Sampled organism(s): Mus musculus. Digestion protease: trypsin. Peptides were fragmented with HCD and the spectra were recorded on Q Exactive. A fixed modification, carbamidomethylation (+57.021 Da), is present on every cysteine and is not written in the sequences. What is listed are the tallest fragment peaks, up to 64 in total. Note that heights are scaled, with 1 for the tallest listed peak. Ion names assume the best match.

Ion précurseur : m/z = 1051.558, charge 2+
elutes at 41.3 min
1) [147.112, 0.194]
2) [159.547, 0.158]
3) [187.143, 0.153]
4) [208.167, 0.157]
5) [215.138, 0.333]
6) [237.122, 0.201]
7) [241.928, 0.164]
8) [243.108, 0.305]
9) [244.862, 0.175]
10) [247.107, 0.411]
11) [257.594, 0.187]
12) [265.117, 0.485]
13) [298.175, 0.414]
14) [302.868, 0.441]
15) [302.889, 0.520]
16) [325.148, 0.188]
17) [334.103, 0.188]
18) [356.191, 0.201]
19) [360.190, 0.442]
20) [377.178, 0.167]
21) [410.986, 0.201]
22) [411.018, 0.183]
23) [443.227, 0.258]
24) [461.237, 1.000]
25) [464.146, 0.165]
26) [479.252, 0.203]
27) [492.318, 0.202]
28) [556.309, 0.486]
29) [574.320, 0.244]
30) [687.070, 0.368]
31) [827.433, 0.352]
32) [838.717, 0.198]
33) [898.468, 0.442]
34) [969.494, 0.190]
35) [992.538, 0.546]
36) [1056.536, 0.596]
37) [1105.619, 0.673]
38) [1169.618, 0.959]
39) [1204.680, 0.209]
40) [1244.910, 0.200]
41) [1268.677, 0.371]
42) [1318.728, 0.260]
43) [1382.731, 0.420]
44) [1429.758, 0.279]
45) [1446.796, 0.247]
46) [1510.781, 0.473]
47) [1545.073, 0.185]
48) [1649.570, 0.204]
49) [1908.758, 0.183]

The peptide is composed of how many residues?
Its length is 19 residues.

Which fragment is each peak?
147.11 y1; 492.32 y4; 827.43 y7; 898.47 y8; 969.49 y9; 1056.54 y10; 1169.62 y11; 1268.68 y12; 1382.73 y13; 1510.78 y14; 265.12 b2; 479.25 b4; 992.54 y10-CH4SO; 1105.62 y11-CH4SO; 1318.73 y13-CH4SO; 1446.80 y14-CH4SO; 247.11 b2-H2O; 360.19 b3-H2O; 461.24 b4-H2O; 574.32 b5-H2O; 237.12 a2; 187.14 int. TL-CO; 215.14 int. TL; 243.11 int. QN; 356.19 int. IQN

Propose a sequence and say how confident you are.
YTLTIQNVLSAASM(ox)TFVVK (secure)

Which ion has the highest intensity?
m/z 461.237 represents b4-H2O, namely the first 4 residues (YTLT), charge 1+ after loss of water.

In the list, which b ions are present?
b2 and b4.